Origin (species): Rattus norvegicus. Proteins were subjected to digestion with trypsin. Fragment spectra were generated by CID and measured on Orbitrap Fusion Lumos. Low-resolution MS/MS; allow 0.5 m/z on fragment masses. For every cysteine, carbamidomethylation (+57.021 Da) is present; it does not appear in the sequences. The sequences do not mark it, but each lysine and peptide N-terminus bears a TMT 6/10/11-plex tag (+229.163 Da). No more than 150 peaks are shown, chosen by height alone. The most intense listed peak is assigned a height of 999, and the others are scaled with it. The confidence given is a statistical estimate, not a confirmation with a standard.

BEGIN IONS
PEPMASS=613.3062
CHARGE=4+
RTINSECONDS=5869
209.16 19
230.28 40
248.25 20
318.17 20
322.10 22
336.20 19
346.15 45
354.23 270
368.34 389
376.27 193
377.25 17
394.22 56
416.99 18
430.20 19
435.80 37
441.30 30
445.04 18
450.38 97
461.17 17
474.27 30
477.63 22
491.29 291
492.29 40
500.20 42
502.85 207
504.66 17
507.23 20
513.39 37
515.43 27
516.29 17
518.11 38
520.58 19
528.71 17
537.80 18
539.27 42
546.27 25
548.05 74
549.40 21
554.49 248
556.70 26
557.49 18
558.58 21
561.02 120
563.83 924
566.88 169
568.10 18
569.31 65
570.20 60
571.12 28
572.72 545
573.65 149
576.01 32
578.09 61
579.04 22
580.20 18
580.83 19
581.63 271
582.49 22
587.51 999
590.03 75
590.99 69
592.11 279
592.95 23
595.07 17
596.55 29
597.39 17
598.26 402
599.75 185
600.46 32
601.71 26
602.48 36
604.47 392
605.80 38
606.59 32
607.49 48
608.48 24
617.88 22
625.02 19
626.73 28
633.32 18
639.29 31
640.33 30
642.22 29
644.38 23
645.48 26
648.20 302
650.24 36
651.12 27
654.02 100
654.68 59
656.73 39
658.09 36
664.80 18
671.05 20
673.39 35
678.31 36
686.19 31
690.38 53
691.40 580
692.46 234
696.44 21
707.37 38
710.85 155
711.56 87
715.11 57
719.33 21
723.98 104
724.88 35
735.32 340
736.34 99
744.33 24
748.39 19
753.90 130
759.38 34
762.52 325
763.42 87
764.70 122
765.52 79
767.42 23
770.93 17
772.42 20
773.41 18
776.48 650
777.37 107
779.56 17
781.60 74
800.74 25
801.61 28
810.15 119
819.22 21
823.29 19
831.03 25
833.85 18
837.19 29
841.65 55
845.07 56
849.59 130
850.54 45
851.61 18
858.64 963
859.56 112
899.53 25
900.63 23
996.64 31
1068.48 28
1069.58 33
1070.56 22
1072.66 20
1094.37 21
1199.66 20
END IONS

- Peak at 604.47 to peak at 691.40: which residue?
  Subtraction gives 86.93, which matches the residue mass of serine (S) (87.03).

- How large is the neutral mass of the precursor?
  Subtract 1.00728 from the m/z and multiply the result by 4: 2449.196 Da.

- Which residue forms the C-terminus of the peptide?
  K, lysine.

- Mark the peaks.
  y1 +K 376.27; y2 +D 491.29; y3 +L 604.47; y4 +S 691.40; y5 +A 762.52; y6 +H 899.53; y6(2+) 450.38; y9(2+) +PAM 599.75; y11(2+) +FT 723.98; y13(2+) +GD 810.15; y14(2+) +P 858.64; y14(3+) 572.72; b3 +ACH 598.26; b4 +H 735.32; b4(2+) 368.34; b7(2+) +PGD 502.85; b11(2+) 710.85; b12(2+) +M 776.48; b13(3+) +H 563.83; b14(3+) +A 587.51; b16(3+) +SL 654.02; y4-H2O 673.39; y14-H2O(2+) 849.59; y1 isotope 377.25; y2 isotope 492.29; y4 isotope 692.46; b4 isotope 736.34; y5 isotope 763.42

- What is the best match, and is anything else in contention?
  ACHHPGDFTPAMHASLDK
Match confidence: firm, 99%

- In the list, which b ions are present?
  b3, b4, b7, b11, b12, b13, b14 and b16.

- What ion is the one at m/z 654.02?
  The signal at m/z 654.02 corresponds to b16(3+), namely the first 16 residues (ACHHPGDFTPAMHASL), charge 3+.

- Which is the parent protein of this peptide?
  Hemoglobin subunit alpha-1/2 (Hba1, P01946), residues 111 to 128 (not unique: other genes encoding it, 4).